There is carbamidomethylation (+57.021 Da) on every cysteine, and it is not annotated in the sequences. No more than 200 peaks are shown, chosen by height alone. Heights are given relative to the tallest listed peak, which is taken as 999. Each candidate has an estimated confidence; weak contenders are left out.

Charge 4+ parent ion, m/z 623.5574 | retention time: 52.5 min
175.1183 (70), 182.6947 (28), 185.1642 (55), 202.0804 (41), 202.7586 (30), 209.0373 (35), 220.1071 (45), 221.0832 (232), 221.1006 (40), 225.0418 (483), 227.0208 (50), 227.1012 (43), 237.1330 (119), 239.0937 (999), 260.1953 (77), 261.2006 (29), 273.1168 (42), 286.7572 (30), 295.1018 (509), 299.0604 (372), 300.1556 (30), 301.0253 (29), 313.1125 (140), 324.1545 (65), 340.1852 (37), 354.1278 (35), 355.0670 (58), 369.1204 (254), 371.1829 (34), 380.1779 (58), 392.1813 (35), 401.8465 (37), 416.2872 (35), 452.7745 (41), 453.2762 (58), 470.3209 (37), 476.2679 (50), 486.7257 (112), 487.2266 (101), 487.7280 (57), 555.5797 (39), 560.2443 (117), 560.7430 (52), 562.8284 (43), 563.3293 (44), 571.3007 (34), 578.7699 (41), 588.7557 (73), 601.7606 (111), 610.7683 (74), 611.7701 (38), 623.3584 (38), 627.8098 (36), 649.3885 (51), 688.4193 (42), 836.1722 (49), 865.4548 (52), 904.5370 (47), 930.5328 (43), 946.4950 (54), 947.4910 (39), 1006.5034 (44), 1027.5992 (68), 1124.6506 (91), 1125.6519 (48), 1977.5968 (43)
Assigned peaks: y2 +IK 260.1953, y4 +SE 476.2679, y6 +IV 688.4193, y9 +PEI 1027.5992, y10 +P 1124.6506, y10 2+ 562.8284, b2 +VH 237.1330, b6 2+ 300.1556, b10 2+ 486.7257, b11 2+ +M(ox) 560.2443, b12 2+ +T 610.7683, b12-H2O 2+ 601.7606, y2 isotope 261.2006, b10 2+ isotope 487.2266, b10 2+ 2nd isotope 487.7280, b11 2+ isotope 560.7430, y10 2+ isotope 563.3293, y10 isotope 1125.6519
Proposed peptides:
  VHAGPHVCGGM(ox)TM(ox)PPEIIVSEIK	confident, 99%
Modified residues: oxidation on M11 and oxidation on M13
Share of listed intensity explained: 21%
Cleavages seen: 10 of 22
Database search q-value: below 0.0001
Precursor neutral mass: 2490.200 Da
Order taken from the database: V1-H2, A3-H6, V7-G10, P15-I17, I18-V19, S20-E21, I22-K23

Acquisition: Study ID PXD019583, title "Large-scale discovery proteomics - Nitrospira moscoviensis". The sample was obtained from Nitrospira moscoviensis. Experimental condition: run type: fraction series; strain: M-1; genome: NZ_CP011801.1; material: cells; medium: NOB mineral salts medium with nitrite; setting: membrane bioreactor, steady state; extract: soluble protein fraction, high pH reversed-phase fractionated; fraction: high pH fraction 6. Peptides were produced with trypsin as the protease. For these measurements the instrument was Q Exactive.